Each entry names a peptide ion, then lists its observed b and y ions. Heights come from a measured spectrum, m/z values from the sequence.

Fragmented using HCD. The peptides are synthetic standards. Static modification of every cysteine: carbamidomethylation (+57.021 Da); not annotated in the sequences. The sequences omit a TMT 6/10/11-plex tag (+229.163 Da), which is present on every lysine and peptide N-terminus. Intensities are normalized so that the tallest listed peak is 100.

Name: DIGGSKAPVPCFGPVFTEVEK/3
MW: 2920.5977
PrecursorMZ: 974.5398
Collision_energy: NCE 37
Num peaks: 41
345.197 31 b1
376.276 37 y1
458.281 10 b2
505.318 29 y2
508.811 26 b6^2
515.303 6 b3
544.329 70 b7^2
572.324 5 b4
589.337 2 y8^2
592.856 32 b8^2
604.387 28 y3
642.390 100 b9^2
659.356 5 b5
690.916 3 b10^2
733.429 20 y4
770.932 20 b11^2
819.924 8 y12^2
834.477 34 y5
844.466 11 b12^2
872.976 22 b13^2
921.503 2 b14^2
971.037 8 b15^2
981.545 34 y6
1016.614 14 b6
1044.571 3 b16^2
1080.614 6 y7
1087.651 21 b7
1095.095 1 b17^2
1159.616 3 b18^2
1177.667 17 y8
1184.704 5 b8
1232.669 2 y19^2
1234.688 20 y9
1283.772 21 b9
1289.211 1 y20^2
1381.756 8 y10
1540.856 1 b11
1541.787 4 y11
1638.840 20 y12
1687.924 1 b12
1834.961 2 y14

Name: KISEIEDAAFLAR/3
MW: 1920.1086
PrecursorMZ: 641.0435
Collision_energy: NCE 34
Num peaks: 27
175.119 35 y1
246.156 4 y2
294.218 19 b1^2
350.760 16 b2^2
359.240 4 y3
394.276 15 b3^2
458.797 58 b4^2
506.309 6 y4
515.339 22 b5^2
577.346 7 y5
579.860 24 b6^2
587.428 3 b1
637.374 100 b7^2
648.383 49 y6
672.892 44 b8^2
700.512 1 b2
708.411 73 b9^2
763.410 14 y7
781.945 27 b10^2
838.487 5 b11^2
874.006 6 b12^2
892.452 12 y8
916.587 2 b4
1005.536 9 y9
1134.579 3 y10
1221.611 5 y11
1334.695 2 y12

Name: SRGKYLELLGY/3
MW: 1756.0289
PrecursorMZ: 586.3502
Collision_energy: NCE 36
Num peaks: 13
182.081 24 y1
237.155 1 b2^2
239.103 20 y2
352.187 2 y3
444.295 1 b4^2
473.303 1 b2
525.827 2 b5^2
582.369 7 b6^2
646.890 100 b7^2
703.432 53 b8^2
759.974 15 b9^2
788.485 11 b10^2
1292.773 3 b7

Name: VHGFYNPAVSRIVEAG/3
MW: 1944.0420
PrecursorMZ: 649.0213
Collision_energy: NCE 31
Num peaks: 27
147.076 13 y2
233.652 6 b2^2
262.163 21 b3^2
276.119 3 y3
329.239 7 b1
335.697 42 b4^2
375.187 2 y4
417.229 30 b5^2
466.298 13 b2
474.250 100 b6^2
499.785 29 y10^2
522.777 28 b7^2
523.319 23 b3
558.295 9 b8^2
670.387 40 b4
729.396 6 b11^2
731.405 26 y7
785.938 5 b12^2
830.473 41 y8
833.451 16 b5
835.472 10 b13^2
899.994 14 b14^2
901.510 19 y9
947.494 32 b6
998.563 64 y10
1112.606 9 y11
1275.669 1 y12

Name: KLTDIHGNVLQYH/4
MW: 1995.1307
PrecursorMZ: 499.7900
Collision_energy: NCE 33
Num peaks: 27
156.077 32 y1
294.218 1 b1^2
319.140 11 y2
350.760 1 b2^2
389.581 6 b6^3
401.284 2 b3^2
408.589 7 b7^3
446.603 29 b8^3
447.199 3 y3
458.797 100 b4^2
479.626 15 b9^3
484.241 5 y8^2
515.339 24 b5^2
517.320 3 b10^3
540.783 3 y9^2
560.007 2 b11^3
560.283 4 y4
583.869 4 b6^2
612.379 2 b7^2
614.361 1 b12^3
659.351 1 y5
669.401 7 b8^2
718.935 4 b9^2
773.394 1 y6
775.477 2 b10^2
830.416 4 y7
916.587 1 b4

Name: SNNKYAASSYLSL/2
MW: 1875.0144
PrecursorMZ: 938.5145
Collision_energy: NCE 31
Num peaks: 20
132.102 1 y1
219.134 8 y2
317.202 3 b1
332.218 2 y3
431.245 2 b2
545.288 2 b3
568.827 20 b6^2
604.345 25 b7^2
647.861 28 b8^2
691.377 73 b9^2
772.909 100 b10^2
829.451 80 b11^2
872.967 39 b12^2
902.546 3 b4
1065.609 3 b5
1136.646 4 b6
1207.684 4 b7
1294.716 2 b8
1381.748 2 b9
1544.811 1 b10

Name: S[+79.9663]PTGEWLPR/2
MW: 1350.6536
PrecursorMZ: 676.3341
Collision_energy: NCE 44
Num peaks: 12
175.119 58 y1
272.172 100 y2
385.256 18 y3
397.169 45 b1
571.335 58 y4
652.290 3 b4
700.378 6 y5
757.399 17 y6
781.333 14 b5
858.447 12 y7
955.500 44 y8
967.412 3 b6

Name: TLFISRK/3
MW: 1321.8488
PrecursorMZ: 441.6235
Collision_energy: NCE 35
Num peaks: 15
266.692 3 y2^2
310.208 6 y3^2
331.218 21 b1
366.750 3 y4^2
376.276 51 y1
440.284 8 y5^2
444.302 76 b2
474.297 19 b6^2
496.826 16 y6^2
591.370 100 b3
619.409 3 y3
704.454 18 b4
732.493 2 y4
791.486 9 b5
879.561 4 y5

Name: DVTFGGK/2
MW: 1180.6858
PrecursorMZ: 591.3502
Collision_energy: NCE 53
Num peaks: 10
345.197 100 b1
376.276 6 y1
433.297 5 y2
444.266 20 b2
490.319 11 y3
545.313 10 b3
637.387 5 y4
692.382 2 b4
738.435 2 y5
749.403 2 b5

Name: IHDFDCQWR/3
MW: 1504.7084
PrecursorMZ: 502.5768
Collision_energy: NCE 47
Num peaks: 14
175.119 31 y1
240.660 58 b2^2
298.174 32 b3^2
343.254 100 b1
361.198 13 y2
371.708 1 b4^2
429.221 4 b5^2
480.313 16 b2
489.257 5 y3
595.340 13 b3
649.287 13 y4
764.314 6 y5
857.435 1 b5
911.383 2 y6